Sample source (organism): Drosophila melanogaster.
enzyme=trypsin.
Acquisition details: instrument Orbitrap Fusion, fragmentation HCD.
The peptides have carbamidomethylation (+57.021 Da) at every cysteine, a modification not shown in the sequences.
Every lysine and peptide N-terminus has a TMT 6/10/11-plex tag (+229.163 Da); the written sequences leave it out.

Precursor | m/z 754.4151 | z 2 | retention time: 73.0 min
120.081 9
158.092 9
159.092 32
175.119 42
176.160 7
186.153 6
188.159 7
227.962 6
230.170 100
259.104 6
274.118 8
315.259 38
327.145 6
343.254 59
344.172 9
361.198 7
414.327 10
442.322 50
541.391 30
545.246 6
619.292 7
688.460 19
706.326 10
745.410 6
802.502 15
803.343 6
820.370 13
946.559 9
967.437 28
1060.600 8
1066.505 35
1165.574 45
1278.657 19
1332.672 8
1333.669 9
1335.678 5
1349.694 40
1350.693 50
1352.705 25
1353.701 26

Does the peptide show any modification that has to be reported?
No.

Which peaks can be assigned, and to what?
175.12 -> y1 +R | 361.20 -> y2 +W | 619.29 -> y5 +GNS | 706.33 -> y6 +S | 820.37 -> y7 +N | 967.44 -> y8 +F | 1066.51 -> y9 +V | 1165.57 -> y10 +V | 343.25 -> b1 +L | 442.32 -> b2 +V | 541.39 -> b3 +V | 688.46 -> b4 +F | 802.50 -> b5 +N | 946.56 -> b7 +SG | 1060.60 -> b8 +N | 158.09 -> y1-NH3 | 344.17 -> y2-NH3 | 545.25 -> y4-NH3 | 803.34 -> y7-NH3 | 315.26 -> a1 | 414.33 -> a2 | 745.41 -> parent-H2O(2+) | 259.10 -> internal NSG | 274.12 -> internal SW | 120.08 -> imm F | 159.09 -> imm W | 230.17 -> whole tag

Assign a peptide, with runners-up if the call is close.
LVVFNSGNSWR [99%]

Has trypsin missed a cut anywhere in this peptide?
No site was missed.

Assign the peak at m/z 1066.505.
The ion observed at m/z 1066.505 is y9. It represents the last 9 residues (VFNSGNSWR), charge 1+.

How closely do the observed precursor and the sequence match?
Since the calculated m/z is 754.4146, the error works out to +0.7 ppm.

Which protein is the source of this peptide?
LD44814p (CG11980, Q8MQQ5), residues 280 to 290 (shared; other genes: 2).